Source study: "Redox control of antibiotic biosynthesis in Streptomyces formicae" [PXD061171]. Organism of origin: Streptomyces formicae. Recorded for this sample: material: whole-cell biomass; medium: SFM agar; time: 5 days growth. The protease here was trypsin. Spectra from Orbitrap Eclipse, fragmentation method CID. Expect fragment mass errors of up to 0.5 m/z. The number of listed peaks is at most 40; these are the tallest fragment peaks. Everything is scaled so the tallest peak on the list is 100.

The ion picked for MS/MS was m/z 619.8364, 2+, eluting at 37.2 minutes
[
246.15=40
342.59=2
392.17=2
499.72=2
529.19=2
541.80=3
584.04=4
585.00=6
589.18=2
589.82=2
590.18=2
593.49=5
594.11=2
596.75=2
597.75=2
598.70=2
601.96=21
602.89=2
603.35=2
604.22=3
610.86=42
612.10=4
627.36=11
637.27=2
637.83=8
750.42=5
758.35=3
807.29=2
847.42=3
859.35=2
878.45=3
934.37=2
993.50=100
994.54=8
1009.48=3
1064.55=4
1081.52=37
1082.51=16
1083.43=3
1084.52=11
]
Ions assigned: y2 +AR 246.15 | y9 847.42 | b1 +(+304.21)-S 392.17 | b5 750.42 | b7 +GA 878.45 | b8 +D 993.50 | b9 +A 1064.55 | precursor-18^2 610.86 | b8+i 994.54
Top hit: (+304.21)-SSGTLGADAR (confidence 0.99)
Modifications: a TMTpro tag on the N-terminus
Elemental formula: C44[13C]7H88N14[15N]2O19
Calculated monoisotopic mass: 1237.6587 Da
Intensity explained: 55%
Backbone bonds with an ion: 5 of 9
Source protein: Uncharacterized protein (KY5_1257, A0A291Q445)
Protein's organism: Streptomyces formicae
Observed mass: 1237.658 Da
Residues the ladder does not order: S2-L5, G6-A7